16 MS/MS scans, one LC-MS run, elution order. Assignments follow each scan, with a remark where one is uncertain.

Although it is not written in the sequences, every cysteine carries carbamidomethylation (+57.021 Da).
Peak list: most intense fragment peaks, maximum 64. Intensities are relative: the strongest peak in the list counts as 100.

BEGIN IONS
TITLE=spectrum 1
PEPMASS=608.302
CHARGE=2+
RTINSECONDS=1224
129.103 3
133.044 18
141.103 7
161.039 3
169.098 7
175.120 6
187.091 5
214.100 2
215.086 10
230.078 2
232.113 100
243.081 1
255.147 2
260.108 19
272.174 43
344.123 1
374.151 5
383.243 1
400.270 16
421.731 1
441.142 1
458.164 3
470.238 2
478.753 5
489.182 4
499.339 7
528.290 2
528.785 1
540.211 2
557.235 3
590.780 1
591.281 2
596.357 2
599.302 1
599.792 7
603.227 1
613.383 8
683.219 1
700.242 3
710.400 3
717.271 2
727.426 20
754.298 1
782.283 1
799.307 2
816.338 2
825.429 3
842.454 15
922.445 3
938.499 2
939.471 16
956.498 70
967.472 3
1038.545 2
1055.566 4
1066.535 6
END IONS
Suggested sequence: CVNDNNVKPR (99%)
Calculated mass: 1214.5826 Da
Ions assigned: 232.113 a2; 956.498 y8; 272.174 y2; 727.426 y6; 260.108 b2; 133.044 a1; 939.471 y8-NH3; 400.270 y3; 842.454 y7; 613.383 y5; 499.339 y4; 599.792 parent-NH3²⁺; 175.120 y1; 478.753 y8²⁺; 374.151 b3; 1055.566 y9; 489.182 b4; 710.400 y6-NH3; 700.242 b6-NH3; 825.429 y7-NH3; 458.164 int(NDNN); 799.307 b7-NH3; 255.147 y2-NH3; 528.290 y9²⁺; 816.338 b7; 230.078 int(ND); 470.238 y8-NH3²⁺; 717.271 b6; 596.357 y5-NH3; 1038.545 y9-NH3; 344.123 int(NDN); 383.243 y3-NH3; 599.302 parent-H2O²⁺; 603.227 b5; 421.731 y7²⁺

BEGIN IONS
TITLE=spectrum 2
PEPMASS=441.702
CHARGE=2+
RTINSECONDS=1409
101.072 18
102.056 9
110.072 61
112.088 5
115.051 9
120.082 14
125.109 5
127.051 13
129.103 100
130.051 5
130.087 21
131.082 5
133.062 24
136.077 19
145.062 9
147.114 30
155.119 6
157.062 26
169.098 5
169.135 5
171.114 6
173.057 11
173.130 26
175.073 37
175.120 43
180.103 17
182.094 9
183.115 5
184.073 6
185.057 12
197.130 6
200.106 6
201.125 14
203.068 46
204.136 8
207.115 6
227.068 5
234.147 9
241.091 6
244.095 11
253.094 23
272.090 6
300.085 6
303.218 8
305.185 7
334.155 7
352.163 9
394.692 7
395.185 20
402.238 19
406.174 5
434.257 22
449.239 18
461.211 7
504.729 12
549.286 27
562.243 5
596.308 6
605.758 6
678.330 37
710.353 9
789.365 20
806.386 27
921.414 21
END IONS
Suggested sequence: GDGGFGSTGK (90%)
Calculated mass: 881.3879 Da
Protein: Deoxyuridine 5'-triphosphate nucleotidohydrolase (101741979, A0A8R2ALK9)
Taxon: Bombyx mori
Ions assigned: 129.103 y1-H2O; 147.114 y1; 130.087 y1-NH3; 449.239 y5; 120.082 Imm-F; 173.057 b2; 710.353 y8; 145.062 a2; 204.136 y2; 305.185 y3; 596.308 y6
Probable co-eluting peptide: LSDSDQEDMKR [z=3] - 175.120 y1; 201.125 b2; 303.218 y2; 434.257 y3; 549.286 y4; 678.330 y5; 806.386 y6; 921.414 y7

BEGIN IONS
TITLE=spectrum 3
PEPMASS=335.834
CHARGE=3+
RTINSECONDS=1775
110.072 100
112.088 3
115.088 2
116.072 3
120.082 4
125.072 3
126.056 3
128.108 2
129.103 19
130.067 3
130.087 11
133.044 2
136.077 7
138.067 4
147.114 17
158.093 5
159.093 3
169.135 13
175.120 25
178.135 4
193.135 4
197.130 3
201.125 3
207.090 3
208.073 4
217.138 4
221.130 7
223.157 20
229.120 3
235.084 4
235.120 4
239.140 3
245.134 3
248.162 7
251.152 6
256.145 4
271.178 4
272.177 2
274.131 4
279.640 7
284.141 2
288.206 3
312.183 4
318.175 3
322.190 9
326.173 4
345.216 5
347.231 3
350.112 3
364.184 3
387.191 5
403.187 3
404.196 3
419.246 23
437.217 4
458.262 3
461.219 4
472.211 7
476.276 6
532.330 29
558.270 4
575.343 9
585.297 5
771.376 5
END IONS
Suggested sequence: HPWICHR (99%)
Calculated mass: 1004.4763 Da
Protein: calcium/calmodulin-dependent protein kinase (CaMKII, D6RVR8)
Taxon: Bombyx mori
Ions assigned: 110.072 Imm-H; 175.120 y1; 472.211 y3; 585.297 y4; 771.376 y5; 158.093 y1-NH3; 235.120 b2; 312.183 y2; 403.187 b3-H2O; 112.088 Imm-R-NH3; 159.093 Imm-W; 133.044 Imm-C(cam)

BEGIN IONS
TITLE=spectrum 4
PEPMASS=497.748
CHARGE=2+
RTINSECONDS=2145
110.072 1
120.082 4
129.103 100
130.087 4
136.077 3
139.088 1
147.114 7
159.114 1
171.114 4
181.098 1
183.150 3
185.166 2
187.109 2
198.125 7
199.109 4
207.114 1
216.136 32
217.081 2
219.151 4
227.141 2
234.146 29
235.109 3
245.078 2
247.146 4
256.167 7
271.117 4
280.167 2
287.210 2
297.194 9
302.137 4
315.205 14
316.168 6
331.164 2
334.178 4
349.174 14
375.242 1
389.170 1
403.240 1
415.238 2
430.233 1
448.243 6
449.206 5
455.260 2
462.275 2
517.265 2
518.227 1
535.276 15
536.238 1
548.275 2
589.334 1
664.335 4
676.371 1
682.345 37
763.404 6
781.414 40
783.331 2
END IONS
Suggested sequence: DEVQAYAAK (80%)
Ions assigned: 129.103 y1-H2O; 147.114 y1; 130.087 y1-NH3; 136.077 Imm-Y; 245.078 b2; 217.081 a2

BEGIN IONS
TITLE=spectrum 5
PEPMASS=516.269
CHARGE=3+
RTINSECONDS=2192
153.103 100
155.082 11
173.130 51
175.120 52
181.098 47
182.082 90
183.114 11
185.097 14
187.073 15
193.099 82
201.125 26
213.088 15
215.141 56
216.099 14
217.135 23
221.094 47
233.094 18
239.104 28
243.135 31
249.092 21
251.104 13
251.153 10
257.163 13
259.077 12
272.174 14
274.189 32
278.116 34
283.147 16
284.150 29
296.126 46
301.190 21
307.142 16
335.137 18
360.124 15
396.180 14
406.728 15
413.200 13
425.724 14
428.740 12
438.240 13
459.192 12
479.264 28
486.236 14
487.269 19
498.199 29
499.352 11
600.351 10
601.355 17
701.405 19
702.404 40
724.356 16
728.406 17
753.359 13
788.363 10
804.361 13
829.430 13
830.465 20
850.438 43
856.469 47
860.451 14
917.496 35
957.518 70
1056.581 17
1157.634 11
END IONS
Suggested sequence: IEM(ox)TVTGANDRPVK (90%)
Calculated mass: 1545.7821 Da
Protein: Peptidyl-prolyl cis-trans isomerase (733019, Q1HPL6)
Taxon: Bombyx mori
Ions assigned: 957.518 y9; 215.141 a2; 856.469 y8; 243.135 b2; 479.264 y9²⁺; 728.406 y6; 1056.581 y10; 428.740 y8²⁺; 1157.634 y11

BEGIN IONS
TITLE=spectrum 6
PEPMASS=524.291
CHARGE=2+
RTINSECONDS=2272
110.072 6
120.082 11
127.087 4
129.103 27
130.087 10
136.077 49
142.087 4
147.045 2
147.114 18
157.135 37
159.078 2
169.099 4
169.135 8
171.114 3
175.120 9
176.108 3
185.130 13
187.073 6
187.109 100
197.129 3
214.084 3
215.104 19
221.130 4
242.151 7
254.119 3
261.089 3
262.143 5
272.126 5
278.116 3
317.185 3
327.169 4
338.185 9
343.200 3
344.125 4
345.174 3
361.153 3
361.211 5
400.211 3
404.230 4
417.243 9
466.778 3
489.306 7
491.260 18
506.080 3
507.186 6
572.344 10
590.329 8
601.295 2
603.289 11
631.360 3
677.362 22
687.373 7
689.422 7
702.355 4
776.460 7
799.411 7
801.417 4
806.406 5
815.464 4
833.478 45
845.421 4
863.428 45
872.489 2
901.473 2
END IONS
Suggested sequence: DVGSSIKVDK (99%)
Calculated mass: 1046.5608 Da
Ions assigned: 187.109 a2; 833.478 y8; 129.103 y1-H2O; 215.104 b2; 147.114 y1; 130.087 y1-NH3; 417.243 y8²⁺; 489.306 y4; 689.422 y6; 776.460 y7; 687.373 b7; 361.211 y3; 262.143 y2; 272.126 b3; 815.464 y8-H2O; 466.778 y9²⁺; 343.200 y3-H2O; 901.473 b9
Probable co-eluting peptide: ALGESVSASAR [z=2] - 175.120 y1; 185.130 b2; 242.151 b3; 404.230 y4; 491.260 y5; 590.329 y6; 677.362 y7; 806.406 y8; 863.428 y9

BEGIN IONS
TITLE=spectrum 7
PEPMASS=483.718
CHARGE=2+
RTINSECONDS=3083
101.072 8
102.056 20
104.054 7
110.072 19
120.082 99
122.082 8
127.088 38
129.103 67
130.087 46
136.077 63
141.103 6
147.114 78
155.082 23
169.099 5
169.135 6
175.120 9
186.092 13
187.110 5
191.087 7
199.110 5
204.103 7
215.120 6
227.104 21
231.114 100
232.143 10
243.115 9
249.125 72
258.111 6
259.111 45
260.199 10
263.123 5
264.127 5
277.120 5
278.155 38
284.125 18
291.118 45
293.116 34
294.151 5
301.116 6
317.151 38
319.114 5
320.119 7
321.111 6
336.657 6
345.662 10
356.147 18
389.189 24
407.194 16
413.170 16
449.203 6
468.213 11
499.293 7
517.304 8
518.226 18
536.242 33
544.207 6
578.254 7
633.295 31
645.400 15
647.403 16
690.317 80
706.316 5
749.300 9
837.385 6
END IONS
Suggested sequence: EFGPEEMK (99%)
Calculated mass: 965.4164 Da
Ions assigned: 120.082 Imm-F; 690.317 y6; 147.114 y1; 249.125 a2; 129.103 y1-H2O; 130.087 y1-NH3; 259.111 b2-H2O; 278.155 y2; 127.088 int(GP-CO); 317.151 y5²⁺; 536.242 y4; 633.295 y5; 389.189 y3-H2O; 155.082 int(GP); 227.104 int(PE); 102.056 a1; 518.226 y4-H2O; 356.147 int(PEE); 284.125 int(GPE); 413.170 int(GPEE); 407.194 y3; 345.662 y6²⁺; 104.054 Imm-M; 336.657 y6-H2O²⁺; 837.385 y7; 199.110 int(PE-CO); 277.120 b2

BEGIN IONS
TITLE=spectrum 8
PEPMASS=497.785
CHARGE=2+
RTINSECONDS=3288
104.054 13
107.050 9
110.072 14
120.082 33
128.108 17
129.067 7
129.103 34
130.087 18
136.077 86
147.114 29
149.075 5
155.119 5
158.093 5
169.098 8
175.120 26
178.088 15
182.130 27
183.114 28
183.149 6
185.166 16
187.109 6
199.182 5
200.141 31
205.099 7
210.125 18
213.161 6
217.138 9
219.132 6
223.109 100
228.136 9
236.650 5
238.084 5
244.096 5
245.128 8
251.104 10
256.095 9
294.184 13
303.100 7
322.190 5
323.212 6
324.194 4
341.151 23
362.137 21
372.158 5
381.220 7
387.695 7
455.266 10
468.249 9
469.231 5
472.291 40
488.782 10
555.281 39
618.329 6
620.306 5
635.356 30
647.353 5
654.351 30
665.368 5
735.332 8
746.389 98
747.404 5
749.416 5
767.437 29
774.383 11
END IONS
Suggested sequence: QVIVSSSFK (99%)
Calculated mass: 993.5495 Da
Protein: G protein pathway suppressor 1 (693104, Q2F5R2)
Taxon: Bombyx mori
Ions assigned: 555.281 y5; 129.103 y1-H2O; 120.082 Imm-F; 200.141 a2; 654.351 y6; 767.437 y7; 147.114 y1; 130.087 y1-NH3; 210.125 b2-H2O; 294.184 y2; 488.782 parent-H2O²⁺; 468.249 y4; 228.136 b2; 381.220 y3; 323.212 b3-H2O; 324.194 b3-NH3

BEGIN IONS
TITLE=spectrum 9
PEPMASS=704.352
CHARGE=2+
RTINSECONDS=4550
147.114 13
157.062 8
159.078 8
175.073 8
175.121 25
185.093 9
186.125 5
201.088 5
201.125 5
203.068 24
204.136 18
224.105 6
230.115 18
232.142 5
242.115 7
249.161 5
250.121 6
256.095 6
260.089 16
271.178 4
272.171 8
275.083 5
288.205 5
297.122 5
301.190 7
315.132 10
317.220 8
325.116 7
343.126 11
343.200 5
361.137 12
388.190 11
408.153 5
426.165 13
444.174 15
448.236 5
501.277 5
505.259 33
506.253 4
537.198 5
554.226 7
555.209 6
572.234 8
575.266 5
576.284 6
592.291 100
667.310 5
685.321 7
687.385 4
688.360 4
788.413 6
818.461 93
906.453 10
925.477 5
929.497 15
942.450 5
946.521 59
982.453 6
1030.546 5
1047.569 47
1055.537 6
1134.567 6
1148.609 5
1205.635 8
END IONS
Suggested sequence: SDGTTQLLSGCLR (99%)
Calculated mass: 1406.6824 Da
Protein: L-type lectin-like domain-containing protein (A0A8R2R1W2)
Taxon: Bombyx mori
Ions assigned: 592.291 y5; 818.461 y7; 946.521 y8; 1047.569 y9; 505.259 y4; 175.121 y1; 203.068 b2; 230.115 int(TQ); 260.089 b3; 444.174 b5-H2O; 929.497 y8-NH3; 361.137 b4; 343.126 b4-H2O; 159.078 int(GT); 175.073 a2; 572.234 b6-H2O; 1205.635 y11; 685.321 b7-H2O; 288.205 y2; 448.236 y3; 1030.546 y9-NH3; 1148.609 y10; 343.200 int(TQL); 201.125 int(LS); 575.266 y5-NH3; 271.178 y2-NH3

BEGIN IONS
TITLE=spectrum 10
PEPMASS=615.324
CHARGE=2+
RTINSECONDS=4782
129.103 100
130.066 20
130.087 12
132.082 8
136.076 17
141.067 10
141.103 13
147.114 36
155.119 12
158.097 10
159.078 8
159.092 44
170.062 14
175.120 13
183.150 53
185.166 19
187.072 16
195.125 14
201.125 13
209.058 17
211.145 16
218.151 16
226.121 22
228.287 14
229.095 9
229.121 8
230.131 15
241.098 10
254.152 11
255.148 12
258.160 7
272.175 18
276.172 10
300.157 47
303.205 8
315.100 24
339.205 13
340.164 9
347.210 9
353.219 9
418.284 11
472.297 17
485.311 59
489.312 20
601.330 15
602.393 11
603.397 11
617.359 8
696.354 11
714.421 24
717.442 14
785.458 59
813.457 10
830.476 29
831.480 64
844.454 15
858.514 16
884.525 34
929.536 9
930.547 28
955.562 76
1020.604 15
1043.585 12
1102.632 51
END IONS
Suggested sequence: WAQEVMPQIK (90%)
Calculated mass: 1228.6274 Da
Protein: acid phosphatase (101745576, A0A8R2AJB4)
Taxon: Bombyx mori
Ions assigned: 129.103 y1-H2O; 485.311 y4; 159.092 Imm-W; 147.114 y1; 230.131 a2; 844.454 y7; 130.087 y1-NH3

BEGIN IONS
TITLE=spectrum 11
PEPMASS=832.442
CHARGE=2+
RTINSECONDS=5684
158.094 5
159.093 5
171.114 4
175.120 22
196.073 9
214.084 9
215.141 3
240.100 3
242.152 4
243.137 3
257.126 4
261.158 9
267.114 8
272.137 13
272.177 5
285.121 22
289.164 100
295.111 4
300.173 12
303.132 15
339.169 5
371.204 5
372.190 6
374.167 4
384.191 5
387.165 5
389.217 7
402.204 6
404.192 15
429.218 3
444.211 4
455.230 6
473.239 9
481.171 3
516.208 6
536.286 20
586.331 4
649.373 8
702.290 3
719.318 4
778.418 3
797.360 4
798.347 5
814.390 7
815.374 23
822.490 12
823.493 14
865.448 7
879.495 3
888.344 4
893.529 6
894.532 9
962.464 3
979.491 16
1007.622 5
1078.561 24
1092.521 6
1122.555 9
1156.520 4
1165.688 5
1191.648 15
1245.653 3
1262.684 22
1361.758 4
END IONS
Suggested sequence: GSSAVAIVNSEIFQNK (99%)
Calculated mass: 1662.8577 Da
Protein: Peroxisomal multifunctional enzyme type 2 (101745499, A0A8R2AN00)
Taxon: Bombyx mori
Ions assigned: 1078.561 y9; 285.121 b4-H2O; 1262.684 y11; 536.286 y4; 979.491 y8; 303.132 b4; 1191.648 y10; 214.084 b3-H2O; 261.158 y2; 473.239 b6; 649.373 y5; 389.217 y3; 865.448 y7; 372.190 y3-NH3; 455.230 b6-H2O; 402.204 b5; 384.191 b5-H2O; 371.204 y3-H2O; 1361.758 y12; 242.152 int(AVA); 444.211 int(NSEI); 1245.653 y11-NH3; 778.418 y6; 962.464 y8-NH3

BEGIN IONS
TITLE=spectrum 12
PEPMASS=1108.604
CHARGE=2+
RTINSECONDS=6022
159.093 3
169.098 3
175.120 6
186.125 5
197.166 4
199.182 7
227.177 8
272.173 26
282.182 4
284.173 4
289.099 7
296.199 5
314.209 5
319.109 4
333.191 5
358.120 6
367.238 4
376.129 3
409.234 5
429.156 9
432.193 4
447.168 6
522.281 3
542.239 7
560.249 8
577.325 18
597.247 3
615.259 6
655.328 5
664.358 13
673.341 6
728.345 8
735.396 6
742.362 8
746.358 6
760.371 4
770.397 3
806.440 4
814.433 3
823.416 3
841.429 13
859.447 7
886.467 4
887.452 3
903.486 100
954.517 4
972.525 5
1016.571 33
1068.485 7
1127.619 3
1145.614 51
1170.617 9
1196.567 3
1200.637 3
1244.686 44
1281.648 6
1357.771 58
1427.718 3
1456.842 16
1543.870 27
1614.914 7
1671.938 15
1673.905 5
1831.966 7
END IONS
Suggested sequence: LLSACGASVLVELPAASPAHPR (99%)
Calculated mass: 2215.1783 Da
Protein: Gephyrin (BmGphn, A0A2Z6BY24)
Taxon: Bombyx mori
Ions assigned: 903.486 y9; 1357.771 y13; 1145.614 y11; 1244.686 y12; 1016.571 y10; 1543.870 y15; 272.173 y2; 577.325 y5; 1456.842 y14; 1671.938 y17; 664.358 y6; 841.429 b9-H2O; 227.177 b2; 742.362 b8-H2O; 289.099 int(ACG); 199.182 a2; 1614.914 y16; 859.447 b9; 1831.966 y18; 735.396 y7; 673.341 b7; 175.120 y1; 314.209 b3; 972.525 b10; 409.234 y3; 296.199 b3-H2O; 655.328 b7-H2O; 760.371 b8; 367.238 b4-H2O; 806.440 y8; 886.467 y9-NH3; 319.109 int(SAC); 432.193 int(LSAC); 954.517 b10-H2O; 282.182 int(LPA); 1200.637 b12; 376.129 int(SACG); 169.098 int(PA)

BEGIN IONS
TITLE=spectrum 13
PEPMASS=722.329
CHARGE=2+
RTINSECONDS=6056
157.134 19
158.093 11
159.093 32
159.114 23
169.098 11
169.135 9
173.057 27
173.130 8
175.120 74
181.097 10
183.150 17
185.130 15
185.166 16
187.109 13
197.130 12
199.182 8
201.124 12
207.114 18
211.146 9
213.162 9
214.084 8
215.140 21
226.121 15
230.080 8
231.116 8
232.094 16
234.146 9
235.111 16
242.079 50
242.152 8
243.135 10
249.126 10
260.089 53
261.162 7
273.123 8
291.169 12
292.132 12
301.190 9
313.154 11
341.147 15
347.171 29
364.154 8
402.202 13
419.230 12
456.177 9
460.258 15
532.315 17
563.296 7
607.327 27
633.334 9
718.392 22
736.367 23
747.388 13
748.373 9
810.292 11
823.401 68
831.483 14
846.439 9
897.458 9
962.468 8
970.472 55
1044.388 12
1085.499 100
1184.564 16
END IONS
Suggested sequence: DGSVDFSEFIGDR (99%)
Calculated mass: 1442.6314 Da
Ions assigned: 1085.499 y9; 175.120 y1; 823.401 y7; 970.472 y8; 260.089 b3; 242.079 b3-H2O; 347.171 y3; 173.057 b2; 607.327 y5; 736.367 y6; 159.114 int(SV-CO); 207.114 int(FS-CO); 235.111 int(FS); 1184.564 y10; 232.094 a3; 460.258 y4; 341.147 b4-H2O; 187.109 int(SV); 158.093 y1-NH3; 169.098 int(SV-H2O); 456.177 b5-H2O; 273.123 y2-NH3; 364.154 int(FSE); 261.162 int(FI)

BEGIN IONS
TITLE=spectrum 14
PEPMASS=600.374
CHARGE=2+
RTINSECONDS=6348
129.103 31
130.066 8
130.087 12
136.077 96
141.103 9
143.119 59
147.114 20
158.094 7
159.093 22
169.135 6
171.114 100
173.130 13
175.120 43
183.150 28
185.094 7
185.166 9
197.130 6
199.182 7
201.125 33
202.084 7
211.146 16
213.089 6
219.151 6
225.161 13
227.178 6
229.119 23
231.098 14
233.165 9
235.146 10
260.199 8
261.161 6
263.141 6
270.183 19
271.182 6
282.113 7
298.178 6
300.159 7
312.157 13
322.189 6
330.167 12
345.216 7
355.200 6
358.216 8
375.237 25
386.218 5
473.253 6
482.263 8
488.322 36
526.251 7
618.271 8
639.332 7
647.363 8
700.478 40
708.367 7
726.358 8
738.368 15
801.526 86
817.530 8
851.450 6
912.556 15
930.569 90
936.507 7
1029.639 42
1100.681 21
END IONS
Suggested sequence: VAVETVLISLR (99%)
Calculated mass: 1198.7285 Da
Ions assigned: 171.114 b2; 930.569 y8; 801.526 y7; 143.119 a2; 175.120 y1; 1029.639 y9; 700.478 y6; 488.322 y4; 201.125 int(TV); 375.237 y3; 229.119 int(VE); 1100.681 y10; 270.183 b3; 912.556 b9; 231.098 int(ET); 312.157 int(VET-H2O); 173.130 int(TV-CO); 330.167 int(VET); 482.263 b5-H2O; 199.182 int(LI-CO); 300.159 int(AVE); 158.094 y1-NH3; 213.089 int(ET-H2O); 271.182 y2-NH3; 227.178 int(LI)

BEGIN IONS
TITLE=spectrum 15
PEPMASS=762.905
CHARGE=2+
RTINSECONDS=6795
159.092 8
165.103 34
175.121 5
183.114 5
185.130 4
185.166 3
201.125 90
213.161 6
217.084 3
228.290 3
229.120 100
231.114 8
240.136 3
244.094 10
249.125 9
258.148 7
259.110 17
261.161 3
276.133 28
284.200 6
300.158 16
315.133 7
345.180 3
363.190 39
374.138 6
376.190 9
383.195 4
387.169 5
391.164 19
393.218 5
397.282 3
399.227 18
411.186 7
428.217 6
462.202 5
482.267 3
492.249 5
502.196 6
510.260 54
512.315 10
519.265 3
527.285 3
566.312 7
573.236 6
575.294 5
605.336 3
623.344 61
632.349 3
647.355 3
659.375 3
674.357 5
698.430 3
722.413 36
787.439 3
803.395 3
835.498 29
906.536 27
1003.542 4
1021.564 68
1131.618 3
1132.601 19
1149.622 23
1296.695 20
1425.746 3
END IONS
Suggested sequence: VEFQDALVLFSEK (99%)
Calculated mass: 1523.7872 Da
Protein: Heat shock protein 60 (101741707, A0A8R2AFV9)
Taxon: Bombyx mori
Ions assigned: 229.120 b2; 201.125 a2; 1021.564 y9; 623.344 y5; 510.260 y4; 363.190 y3; 722.413 y6; 835.498 y7; 906.536 y8; 1149.622 y10; 1296.695 y11; 391.164 int(FQD); 1132.601 y10-NH3; 399.227 int(DALV); 300.158 int(DAL); 244.094 int(QD); 376.190 b3; 258.148 y2-H2O; 315.133 int(QDA); 566.312 y10-H2O²⁺; 284.200 int(ALV); 213.161 int(LV); 428.217 int(QDAL); 462.202 int(FQDA); 492.249 y4-H2O; 185.130 int(AL); 345.180 y3-H2O; 185.166 int(LV-CO); 1425.746 y12; 1131.618 y10-H2O; 261.161 int(LF); 605.336 y5-H2O; 217.084 int(SE); 397.282 int(ALVL); 803.395 b7

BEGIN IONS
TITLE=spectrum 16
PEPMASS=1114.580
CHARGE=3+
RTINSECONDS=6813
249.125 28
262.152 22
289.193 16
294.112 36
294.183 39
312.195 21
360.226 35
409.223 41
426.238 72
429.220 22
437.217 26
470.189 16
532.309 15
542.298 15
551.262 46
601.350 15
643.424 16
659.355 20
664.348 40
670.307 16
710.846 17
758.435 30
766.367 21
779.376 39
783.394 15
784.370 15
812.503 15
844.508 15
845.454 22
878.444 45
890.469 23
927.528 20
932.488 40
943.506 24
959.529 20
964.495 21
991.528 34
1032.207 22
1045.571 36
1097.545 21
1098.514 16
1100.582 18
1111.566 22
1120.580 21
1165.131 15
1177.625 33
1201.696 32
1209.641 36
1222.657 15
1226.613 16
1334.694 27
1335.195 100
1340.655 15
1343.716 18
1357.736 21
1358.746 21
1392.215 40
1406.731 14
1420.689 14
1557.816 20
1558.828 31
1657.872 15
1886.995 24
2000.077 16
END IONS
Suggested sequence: TFPTINPQDETVITQVAEGDKADIDLAVAAAK (90%)
Calculated mass: 3340.7038 Da
Protein: Mitochondrial aldehyde dehydrogenase (692889, Q2F5Y9)
Taxon: Bombyx mori
Ions assigned: 360.226 y4; 991.528 y20-NH3²⁺; 1558.828 y16+i; 249.125 b2; 1334.694 y26²⁺; 943.506 y19²⁺; 429.220 b4-H2O; 1358.746 y14+i; 1357.736 y14; 1557.816 y16; 643.424 y7; 542.298 b5-H2O

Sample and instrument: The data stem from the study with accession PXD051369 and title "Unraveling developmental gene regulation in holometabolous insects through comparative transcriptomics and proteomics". Sample from Bombyx mori. The proteins had been digested by trypsin. Note that the data were acquired on Orbitrap Exploris 480 with HCD fragmentation.